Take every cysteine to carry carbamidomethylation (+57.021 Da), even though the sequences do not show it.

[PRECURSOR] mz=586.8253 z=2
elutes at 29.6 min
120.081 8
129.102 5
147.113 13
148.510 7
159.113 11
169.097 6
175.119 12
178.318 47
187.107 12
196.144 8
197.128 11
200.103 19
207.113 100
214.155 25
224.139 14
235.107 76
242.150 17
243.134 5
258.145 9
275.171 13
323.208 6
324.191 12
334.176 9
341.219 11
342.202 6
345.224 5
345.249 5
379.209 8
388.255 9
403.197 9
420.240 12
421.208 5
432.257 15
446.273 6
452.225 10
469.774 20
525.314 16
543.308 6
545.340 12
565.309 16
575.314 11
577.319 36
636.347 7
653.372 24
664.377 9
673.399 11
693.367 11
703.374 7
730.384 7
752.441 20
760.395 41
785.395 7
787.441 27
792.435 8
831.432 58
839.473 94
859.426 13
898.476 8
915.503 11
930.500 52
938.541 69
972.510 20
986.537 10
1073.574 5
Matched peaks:
ion	m/z
y1 +K	147.11
y2 +Q	275.17
y3 +L	388.26
y4 +H	525.31
y5 +Q	653.37
y6 +V	752.44
y7 +S	839.47
y7²⁺	420.24
y8 +V	938.54
y8²⁺	469.77
y9²⁺ +F	543.31
b2 +SF	235.11
b3 +V	334.18
b4 +S	421.21
b7 +VQH	785.40
b8 +L	898.48
y1-H2O	129.10
y2-NH3	258.15
y5-NH3	636.35
b4-H2O	403.20
a2	207.11
int VS-CO	159.11
int VS-H2O	169.10
int VS	187.11
int LQ-CO	214.16
int LQ	242.15
int QHL	379.21
int SVQH	452.23
F immonium	120.08
Peptide call: SFVSVQHLQK
Estimated confidence: 0.99
Runners-up: none found
Modified residues: none; Chemical formula: C53H85N15O15; Calculated mass: 1171.6350 Da; Mass error: +0.9 ppm; Explained intensity: 53%; Bond coverage: 9 of 9

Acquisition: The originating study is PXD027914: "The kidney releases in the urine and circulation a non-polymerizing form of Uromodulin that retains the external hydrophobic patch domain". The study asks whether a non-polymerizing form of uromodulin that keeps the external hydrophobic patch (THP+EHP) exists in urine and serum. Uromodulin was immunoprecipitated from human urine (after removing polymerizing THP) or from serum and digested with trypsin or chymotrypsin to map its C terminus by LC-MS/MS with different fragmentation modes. Recorded for this sample: organism: Homo sapiens; method: Orbitrap Fusion Lumos, trypsin digest, EThcD. The protein sample was treated with trypsin for digestion. Peptides were fragmented with HCD.